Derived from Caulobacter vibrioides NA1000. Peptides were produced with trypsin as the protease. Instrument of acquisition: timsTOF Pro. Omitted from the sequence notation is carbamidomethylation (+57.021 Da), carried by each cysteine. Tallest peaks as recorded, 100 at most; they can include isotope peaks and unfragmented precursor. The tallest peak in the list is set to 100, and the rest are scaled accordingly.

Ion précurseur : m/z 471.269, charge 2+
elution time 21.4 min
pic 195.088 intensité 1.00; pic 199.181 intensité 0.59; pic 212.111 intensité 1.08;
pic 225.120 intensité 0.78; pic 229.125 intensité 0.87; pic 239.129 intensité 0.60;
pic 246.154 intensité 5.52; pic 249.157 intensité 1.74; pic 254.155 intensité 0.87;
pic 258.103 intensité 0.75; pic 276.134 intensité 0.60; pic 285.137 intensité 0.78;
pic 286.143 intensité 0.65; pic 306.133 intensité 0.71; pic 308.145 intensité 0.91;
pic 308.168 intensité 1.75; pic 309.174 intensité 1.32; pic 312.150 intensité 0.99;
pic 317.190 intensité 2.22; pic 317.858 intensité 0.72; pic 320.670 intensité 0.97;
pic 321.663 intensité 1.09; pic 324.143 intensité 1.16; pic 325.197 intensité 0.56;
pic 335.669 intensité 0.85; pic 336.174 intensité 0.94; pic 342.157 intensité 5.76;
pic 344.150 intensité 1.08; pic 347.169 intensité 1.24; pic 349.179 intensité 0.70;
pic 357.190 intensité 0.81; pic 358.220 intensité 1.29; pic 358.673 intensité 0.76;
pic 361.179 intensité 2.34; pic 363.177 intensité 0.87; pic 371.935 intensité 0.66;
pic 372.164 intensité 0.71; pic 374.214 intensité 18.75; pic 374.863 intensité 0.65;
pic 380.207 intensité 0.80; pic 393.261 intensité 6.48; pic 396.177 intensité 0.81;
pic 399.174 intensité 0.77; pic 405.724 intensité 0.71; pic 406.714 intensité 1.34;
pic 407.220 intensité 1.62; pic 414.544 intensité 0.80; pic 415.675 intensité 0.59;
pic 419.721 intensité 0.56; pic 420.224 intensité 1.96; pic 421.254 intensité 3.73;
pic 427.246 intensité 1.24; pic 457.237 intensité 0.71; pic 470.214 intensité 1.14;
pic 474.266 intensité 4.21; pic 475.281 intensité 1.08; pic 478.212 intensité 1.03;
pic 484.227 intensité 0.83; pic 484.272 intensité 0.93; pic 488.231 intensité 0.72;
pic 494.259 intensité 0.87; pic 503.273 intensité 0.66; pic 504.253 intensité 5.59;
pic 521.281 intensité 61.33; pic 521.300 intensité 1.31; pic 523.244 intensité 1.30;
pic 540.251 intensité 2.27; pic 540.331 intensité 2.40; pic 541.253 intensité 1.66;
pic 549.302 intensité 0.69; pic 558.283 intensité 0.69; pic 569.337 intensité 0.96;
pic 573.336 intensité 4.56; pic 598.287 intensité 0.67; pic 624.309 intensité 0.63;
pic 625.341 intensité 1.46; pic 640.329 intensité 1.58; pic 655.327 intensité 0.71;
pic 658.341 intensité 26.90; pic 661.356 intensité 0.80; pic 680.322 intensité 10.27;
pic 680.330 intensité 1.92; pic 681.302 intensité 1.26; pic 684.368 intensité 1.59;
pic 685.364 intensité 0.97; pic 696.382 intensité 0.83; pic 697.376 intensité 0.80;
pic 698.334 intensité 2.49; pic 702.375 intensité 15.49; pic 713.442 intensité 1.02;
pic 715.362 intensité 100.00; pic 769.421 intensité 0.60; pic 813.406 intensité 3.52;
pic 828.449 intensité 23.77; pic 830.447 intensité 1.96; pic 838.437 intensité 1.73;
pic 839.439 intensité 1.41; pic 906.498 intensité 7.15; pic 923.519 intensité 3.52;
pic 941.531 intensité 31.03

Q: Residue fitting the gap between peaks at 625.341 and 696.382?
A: The residue matching the gap of 71.041 is alanine (A), residue mass 71.037.

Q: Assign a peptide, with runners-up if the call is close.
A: LLGHFGAAR (0.99)

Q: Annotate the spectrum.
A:
int GH: 195.088
a2: 199.181
y2-17: 229.125
y2: 246.154
int FGA: 276.134
int LGH: 308.168
y3: 317.190
int GHF: 342.157
int FGAA: 347.169
y4-17: 357.190
y4: 374.214
a4: 393.261
int GHFG: 399.174
b4: 421.254
y5-17: 504.253
y5: 521.281
b6: 625.341
y6: 658.341
b7: 696.382
y7-17: 698.334
y7: 715.362
y8: 828.449
parent: 941.531
Likely also present: LQEVIDAR, charge 2, m/z 472.26; its peaks: y3 361.179, y4 474.266, y5 573.336, y6 702.375